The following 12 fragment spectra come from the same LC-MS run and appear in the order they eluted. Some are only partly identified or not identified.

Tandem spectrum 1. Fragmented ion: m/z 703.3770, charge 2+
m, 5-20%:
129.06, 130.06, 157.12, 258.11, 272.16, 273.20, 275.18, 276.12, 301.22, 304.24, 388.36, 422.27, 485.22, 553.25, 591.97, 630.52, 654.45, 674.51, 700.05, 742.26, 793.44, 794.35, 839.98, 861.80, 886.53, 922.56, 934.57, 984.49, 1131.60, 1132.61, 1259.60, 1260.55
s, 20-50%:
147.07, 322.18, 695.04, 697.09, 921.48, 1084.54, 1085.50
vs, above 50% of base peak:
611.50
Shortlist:
- ALHYKELEFQK, 99%
Modified residues: none; Elemental formula: C66H100N16O18; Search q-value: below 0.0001
Labelled peaks:
147.07: y1
275.18: y2
422.27: y3
793.44: y6
921.48: y7
1084.54: y8
611.50: y9++
322.18: b3
485.22: b4
742.26: b6
984.49: b8
1131.60: b9
1259.60: b10
630.52: b10++
129.06: y1-H2O
258.11: y2-NH3
388.36: y6-H2O++
304.24: b3-H2O
157.12: a2
922.56: y7 isotope
1085.50: y8 isotope
1132.61: b9 isotope

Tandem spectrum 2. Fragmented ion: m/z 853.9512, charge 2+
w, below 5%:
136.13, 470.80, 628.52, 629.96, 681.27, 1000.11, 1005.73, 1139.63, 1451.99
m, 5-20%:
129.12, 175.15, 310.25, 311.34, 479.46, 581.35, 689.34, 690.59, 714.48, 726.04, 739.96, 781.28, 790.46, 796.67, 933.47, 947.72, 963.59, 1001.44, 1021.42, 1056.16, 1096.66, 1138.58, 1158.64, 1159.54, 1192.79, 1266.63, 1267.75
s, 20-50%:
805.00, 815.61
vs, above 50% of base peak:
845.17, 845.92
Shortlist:
- QQALGAHLGNNVTVER, 90%
Modified residues: none; Elemental formula: C71H119N25O24; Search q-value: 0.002
Labelled peaks:
175.15: y1
1001.44: y9
1138.58: y10
1266.63: y12
690.59: y13++
726.04: y14++
1192.79: y11-NH3
310.25: b3-H2O
311.34: b3-NH3
689.34: b7-NH3
845.17: p-H2O++
1139.63: y10 isotope
1267.75: y12 isotope

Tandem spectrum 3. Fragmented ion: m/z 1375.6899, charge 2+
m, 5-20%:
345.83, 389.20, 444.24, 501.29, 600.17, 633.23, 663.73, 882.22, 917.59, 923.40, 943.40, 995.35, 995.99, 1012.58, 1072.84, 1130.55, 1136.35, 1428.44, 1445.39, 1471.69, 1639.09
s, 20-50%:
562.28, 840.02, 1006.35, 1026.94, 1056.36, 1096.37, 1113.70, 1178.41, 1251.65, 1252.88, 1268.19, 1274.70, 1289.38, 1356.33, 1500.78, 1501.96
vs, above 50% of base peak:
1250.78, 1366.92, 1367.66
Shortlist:
- RALSQAGEATAGHPEEATVIQAESQAK, 90%
Modified residues: none; Elemental formula: C114H188N36O43; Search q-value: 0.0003
Labelled peaks:
562.28: y5
633.23: y6
1274.70: y12
1500.78: y14
1056.36: b11
1113.70: b12
1250.78: b13
1096.37: b12-NH3
1366.92: p-H2O++
1367.66: p-NH3++
1251.65: b13 isotope
1501.96: y14 isotope

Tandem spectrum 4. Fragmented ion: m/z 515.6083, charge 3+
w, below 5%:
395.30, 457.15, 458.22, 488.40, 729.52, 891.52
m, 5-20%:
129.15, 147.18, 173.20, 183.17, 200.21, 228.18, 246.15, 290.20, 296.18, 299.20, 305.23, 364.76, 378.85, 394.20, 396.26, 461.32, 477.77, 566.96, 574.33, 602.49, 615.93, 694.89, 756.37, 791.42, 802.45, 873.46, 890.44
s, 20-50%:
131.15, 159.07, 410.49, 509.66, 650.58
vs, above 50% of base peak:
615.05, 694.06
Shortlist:
- SASAPASPREMISLK, 90%
Modified residues: none; Elemental formula: C65H113N19O22S; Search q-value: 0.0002
Labelled peaks:
147.18: y1
296.18: y5++
615.05: y11++
410.49: y11+++
650.58: y12++
694.06: y13++
729.52: y14++
159.07: b2
246.15: b3
477.77: b10++
129.15: y1-H2O
574.33: y5-NH3
228.18: b3-H2O
299.20: b4-H2O
396.26: b5-H2O
131.15: a2
509.66: p-H2O+++

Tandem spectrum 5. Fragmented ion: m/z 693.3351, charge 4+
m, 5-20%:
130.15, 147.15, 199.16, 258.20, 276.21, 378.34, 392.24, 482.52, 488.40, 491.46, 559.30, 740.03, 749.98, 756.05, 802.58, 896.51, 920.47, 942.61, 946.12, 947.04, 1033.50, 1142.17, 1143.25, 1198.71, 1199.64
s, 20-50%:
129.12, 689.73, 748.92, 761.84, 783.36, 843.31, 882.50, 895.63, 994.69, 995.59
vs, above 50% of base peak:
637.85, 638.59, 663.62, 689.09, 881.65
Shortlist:
- KDSVESHPTWVDDTRIDADDIVEK, 99%
Modified residues: none; Elemental formula: C118H184N32O45; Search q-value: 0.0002
Labelled peaks:
147.15: y1
276.21: y2
488.40: y4
637.85: y11++
802.58: y14++
895.63: y15++
946.12: y16++
994.69: y17++
663.62: y17+++
843.31: y22+++
881.65: y23+++
559.30: b5
783.36: b7
392.24: b7++
491.46: b9++
748.92: b13++
1142.17: b20++
761.84: b20+++
1198.71: b21++
129.12: y1-H2O
258.20: y2-H2O
740.03: b13-H2O++
689.09: p-H2O++++

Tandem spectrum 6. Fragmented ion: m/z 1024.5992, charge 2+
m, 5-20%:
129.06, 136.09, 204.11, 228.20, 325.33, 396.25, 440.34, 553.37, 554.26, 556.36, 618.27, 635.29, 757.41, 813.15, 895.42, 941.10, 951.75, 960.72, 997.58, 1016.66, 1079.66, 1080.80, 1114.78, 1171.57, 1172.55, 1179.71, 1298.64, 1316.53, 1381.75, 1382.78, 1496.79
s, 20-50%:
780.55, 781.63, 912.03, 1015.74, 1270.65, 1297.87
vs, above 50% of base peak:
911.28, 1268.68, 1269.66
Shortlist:
- KVPVKDLPPFGINSPQALK, 99%
Modified residues: none; Elemental formula: C96H158N24O25; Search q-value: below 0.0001
Labelled peaks:
556.36: y5
757.41: y7
1171.57: y11
1268.68: y12
635.29: y12++
1381.75: y13
1496.79: y14
813.15: y15++
911.28: y17++
960.72: y18++
228.20: b2
325.33: b3
780.55: b7
129.06: y1-H2O
396.25: a4
951.75: b18++ or y18-H2O++
1015.74: p-H2O++
781.63: b7 isotope
1269.66: y12 isotope
1382.78: y13 isotope

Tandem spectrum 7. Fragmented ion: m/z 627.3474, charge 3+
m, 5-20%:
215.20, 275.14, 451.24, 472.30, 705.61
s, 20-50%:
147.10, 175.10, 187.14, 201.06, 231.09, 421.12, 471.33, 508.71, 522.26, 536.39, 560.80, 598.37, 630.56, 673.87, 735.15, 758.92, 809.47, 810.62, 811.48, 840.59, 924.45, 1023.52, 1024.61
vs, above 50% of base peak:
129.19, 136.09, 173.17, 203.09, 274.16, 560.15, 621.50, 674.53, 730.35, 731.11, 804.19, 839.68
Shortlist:
- SDAFLSKDRYLIPNIK, 99%
Modified residues: none; Elemental formula: C86H138N22O25; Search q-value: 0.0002
Labelled peaks:
147.10: y1
471.33: y4
508.71: y8++
630.56: y10++
673.87: y11++
730.35: y12++
804.19: y13++
536.39: y13+++
839.68: y14++
560.15: y14+++
598.37: y15+++
203.09: b2
274.16: b3
421.12: b4
705.61: b12++
129.19: y1-H2O
175.10: a2
136.09: Y immonium
472.30: y4 isotope

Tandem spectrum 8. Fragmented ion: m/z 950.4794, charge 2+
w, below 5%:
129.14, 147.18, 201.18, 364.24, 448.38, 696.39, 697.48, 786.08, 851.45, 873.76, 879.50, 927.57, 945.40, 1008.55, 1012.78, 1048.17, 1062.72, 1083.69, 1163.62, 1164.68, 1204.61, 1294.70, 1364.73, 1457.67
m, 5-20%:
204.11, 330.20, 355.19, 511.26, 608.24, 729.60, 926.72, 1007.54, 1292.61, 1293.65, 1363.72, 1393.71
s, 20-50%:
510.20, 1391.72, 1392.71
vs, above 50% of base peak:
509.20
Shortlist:
- ALGITEM[+15.9949]FEPSKANFTK, 90%
Modified residues: oxidation on M7; Elemental formula: C85H134N20O27S; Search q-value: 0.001
Labelled peaks:
147.18: y1
509.20: y4
355.19: b4
879.50: b8
1391.72: b13
696.39: b13++
129.14: y1-H2O
851.45: a8
1292.61: a12
1363.72: a13
510.20: y4 isotope
1392.71: b13 isotope

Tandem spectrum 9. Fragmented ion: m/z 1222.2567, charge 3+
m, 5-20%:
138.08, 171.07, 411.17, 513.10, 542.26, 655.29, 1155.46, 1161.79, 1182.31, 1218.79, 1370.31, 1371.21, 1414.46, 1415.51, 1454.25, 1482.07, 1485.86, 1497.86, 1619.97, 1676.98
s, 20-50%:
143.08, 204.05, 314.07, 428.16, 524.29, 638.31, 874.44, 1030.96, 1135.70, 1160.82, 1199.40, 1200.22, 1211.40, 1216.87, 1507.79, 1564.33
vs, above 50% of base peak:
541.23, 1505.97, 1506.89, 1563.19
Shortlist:
- NAQNINPSSSQNSQNFATYKEGYNVYGIESVKI, 60%
- another sequence or form, 40%
Labelled peaks:
1505.97: y27++
1563.19: y28++
1160.82: y31+++
314.07: b3
428.16: b4
541.23: b5
655.29: b6
411.17: b4-NH3
524.29: b5-NH3
638.31: b6-NH3
1370.31: y24++ or b25-H2O++
542.26: b5 isotope

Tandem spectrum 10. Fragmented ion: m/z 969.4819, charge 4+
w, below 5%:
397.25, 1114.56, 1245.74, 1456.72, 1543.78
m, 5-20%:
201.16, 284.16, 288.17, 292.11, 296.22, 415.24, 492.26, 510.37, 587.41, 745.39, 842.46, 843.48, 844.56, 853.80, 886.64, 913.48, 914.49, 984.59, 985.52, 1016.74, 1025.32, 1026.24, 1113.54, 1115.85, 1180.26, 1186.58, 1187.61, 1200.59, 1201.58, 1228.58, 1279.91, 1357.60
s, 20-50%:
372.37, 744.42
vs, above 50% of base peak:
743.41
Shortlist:
- VTITLTDVNDNPPKFPQSVYQMSVSEAAVPGEEVGR, 90%
Modified residues: none; Elemental formula: C169H268N44O58S; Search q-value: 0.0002
Labelled peaks:
743.41: y7
372.37: y7++
842.46: y8
913.48: y9
1113.54: y11
1200.59: y12
201.16: b2
415.24: b4
1186.58: b11
296.22: b3-H2O
397.25: b4-H2O
510.37: b5-H2O
1025.32: b19-H2O++
984.59: y10 or b18++
914.49: y9 isotope
1114.56: y11 isotope
1187.61: b11 isotope
1201.58: y12 isotope

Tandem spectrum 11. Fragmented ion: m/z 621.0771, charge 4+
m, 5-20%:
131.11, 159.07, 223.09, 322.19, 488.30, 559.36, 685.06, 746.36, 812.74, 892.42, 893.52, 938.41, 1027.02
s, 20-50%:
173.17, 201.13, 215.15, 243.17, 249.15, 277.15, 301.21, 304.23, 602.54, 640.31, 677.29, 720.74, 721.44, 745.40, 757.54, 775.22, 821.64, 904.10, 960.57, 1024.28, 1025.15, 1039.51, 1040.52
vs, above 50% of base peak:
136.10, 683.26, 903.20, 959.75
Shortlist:
- ASYLEIYQEEIRDLLSKEPGK, 90%
Modified residues: none; Elemental formula: C111H177N27O37; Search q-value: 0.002
Labelled peaks:
301.21: y3
757.54: y13++
821.64: y14++
903.20: y15++
602.54: y15+++
959.75: y16++
640.31: y16+++
1024.28: y17++
683.26: y17+++
720.74: y18+++
775.22: y19+++
159.07: b2
322.19: b3
677.29: b6
1027.02: b17++
304.23: b3-H2O
131.11: a2
136.10: Y immonium

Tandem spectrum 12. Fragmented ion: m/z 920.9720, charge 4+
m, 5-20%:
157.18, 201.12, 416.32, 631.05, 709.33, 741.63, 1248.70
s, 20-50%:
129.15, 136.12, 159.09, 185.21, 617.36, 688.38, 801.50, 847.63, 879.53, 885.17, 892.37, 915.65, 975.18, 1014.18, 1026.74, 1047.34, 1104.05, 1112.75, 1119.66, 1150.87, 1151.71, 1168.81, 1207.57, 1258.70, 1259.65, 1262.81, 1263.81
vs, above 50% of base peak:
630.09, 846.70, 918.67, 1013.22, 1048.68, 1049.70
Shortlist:
- LADFGLAIEVQGDQQAWFGFAGTPGYLSPEVLRK, 90%
Modified residues: none; Elemental formula: C171H254N42O49; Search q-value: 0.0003
Labelled peaks:
416.32: y3
741.63: y6
1258.70: y11
630.09: y11++
846.70: y16++
1013.22: y18++
1048.68: y19++
1112.75: y20++
1262.81: y23++
885.17: y24+++
185.21: b2
617.36: b6
688.38: b7
801.50: b8
129.15: y1-H2O
157.18: a2
1104.05: y20-NH3++ or y20-H2O++
136.12: Y immonium
159.09: W immonium
1259.65: y11 isotope

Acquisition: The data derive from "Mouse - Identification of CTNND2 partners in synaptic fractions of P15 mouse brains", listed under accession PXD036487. Source species: Mus musculus. Conditions of this sample: strain: Swiss; material: brain synaptic membrane fraction; time: postnatal day 15. Proteins were cut into peptides with trypsin. Instrument and fragmentation method: Orbitrap Fusion, HCD. Low-resolution MS/MS; allow 0.5 m/z on fragment masses.